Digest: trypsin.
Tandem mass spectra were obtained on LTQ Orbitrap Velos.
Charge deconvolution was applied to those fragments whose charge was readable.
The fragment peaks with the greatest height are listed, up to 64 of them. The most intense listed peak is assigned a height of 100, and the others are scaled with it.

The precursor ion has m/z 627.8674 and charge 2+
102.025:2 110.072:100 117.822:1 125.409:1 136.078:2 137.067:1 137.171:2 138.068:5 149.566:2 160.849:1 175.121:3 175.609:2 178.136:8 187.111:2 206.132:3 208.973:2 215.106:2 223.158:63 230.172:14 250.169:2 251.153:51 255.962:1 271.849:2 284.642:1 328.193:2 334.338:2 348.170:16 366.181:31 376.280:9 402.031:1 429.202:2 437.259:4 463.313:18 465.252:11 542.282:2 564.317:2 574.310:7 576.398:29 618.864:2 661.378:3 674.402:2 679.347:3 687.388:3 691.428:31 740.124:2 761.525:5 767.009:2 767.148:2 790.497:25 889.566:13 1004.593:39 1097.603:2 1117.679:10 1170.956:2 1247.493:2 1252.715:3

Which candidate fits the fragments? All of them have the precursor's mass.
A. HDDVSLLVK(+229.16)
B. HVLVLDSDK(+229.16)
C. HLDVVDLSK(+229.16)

C - HLDVVDLSK(+229.16).

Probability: 0.99
Marked peaks:
376.28  y(1) +K(+229.16)
463.31  y(2) +S
576.40  y(3) +L
691.43  y(4) +D
790.50  y(5) +V
889.57  y(6) +V
1004.59  y(7) +D
1117.68  y(8) +L
251.15  b(2) +HL
366.18  b(3) +D
465.25  b(4) +V
564.32  b(5) +V
679.35  b(6) +D
674.40  y(4)-NH3
348.17  b(3)-H2O
223.16  a(2)
437.26  a(4)
618.86  parent-H2O 2+
187.11  DV-CO internal
215.11  DV internal
429.20  DVVD internal
110.07  immonium H
230.17  intact tag